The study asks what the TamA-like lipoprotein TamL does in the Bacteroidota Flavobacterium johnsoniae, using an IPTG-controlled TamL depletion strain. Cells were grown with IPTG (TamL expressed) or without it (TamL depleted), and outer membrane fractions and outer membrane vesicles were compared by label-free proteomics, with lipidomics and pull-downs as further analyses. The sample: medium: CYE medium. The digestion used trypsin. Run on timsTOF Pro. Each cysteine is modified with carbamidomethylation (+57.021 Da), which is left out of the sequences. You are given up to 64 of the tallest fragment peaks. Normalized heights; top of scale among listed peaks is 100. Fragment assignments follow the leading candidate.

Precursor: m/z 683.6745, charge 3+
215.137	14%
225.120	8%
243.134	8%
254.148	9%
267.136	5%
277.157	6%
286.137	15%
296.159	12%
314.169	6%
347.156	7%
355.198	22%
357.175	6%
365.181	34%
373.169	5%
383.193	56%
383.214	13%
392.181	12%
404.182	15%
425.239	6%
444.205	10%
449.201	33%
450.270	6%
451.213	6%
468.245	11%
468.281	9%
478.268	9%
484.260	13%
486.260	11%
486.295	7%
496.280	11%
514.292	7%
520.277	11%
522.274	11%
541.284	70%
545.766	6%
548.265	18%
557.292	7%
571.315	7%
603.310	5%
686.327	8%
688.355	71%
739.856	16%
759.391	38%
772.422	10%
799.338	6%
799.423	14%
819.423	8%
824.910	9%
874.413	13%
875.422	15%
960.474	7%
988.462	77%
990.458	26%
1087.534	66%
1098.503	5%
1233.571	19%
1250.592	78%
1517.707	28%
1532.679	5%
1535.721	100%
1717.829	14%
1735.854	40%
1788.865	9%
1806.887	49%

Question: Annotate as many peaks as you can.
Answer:
383.21 → y3
484.26 → y4
541.28 → y5
688.36 → y6
759.39 → y7
874.41 → y8
988.46 → y9
1087.53 → y10
1250.59 → y11
739.86 → y13++
1535.72 → y14
824.91 → y15++
1735.85 → y16
1806.89 → y17
960.47 → y18++
243.13 → b2
314.17 → b3
514.29 → b5
571.32 → b6
686.33 → b7
799.42 → b8
1233.57 → y11-NH3
1517.71 → y14-H2O
1717.83 → y16-H2O
1788.87 → y17-H2O
225.12 → b2-H2O
296.16 → b3-H2O
383.19 → b4-H2O
496.28 → b5-H2O
215.14 → a2
486.30 → a5
277.16 → internal-IY
373.17 → internal-SLGD
392.18 → internal-DIY
449.20 → internal-GDIY

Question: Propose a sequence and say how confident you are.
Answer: ELASLGDIYVNDAFGTAHR [0.99]

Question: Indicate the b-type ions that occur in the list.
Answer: b2, b3, b5, b6, b7 and b8.

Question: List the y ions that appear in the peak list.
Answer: y3, y4, y5, y6, y7, y8, y9, y10, y11, y13, y14, y15, y16, y17 and y18.

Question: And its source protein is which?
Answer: Phosphoglycerate kinase (pgk, A0A1M6PP41), residues 131 to 149.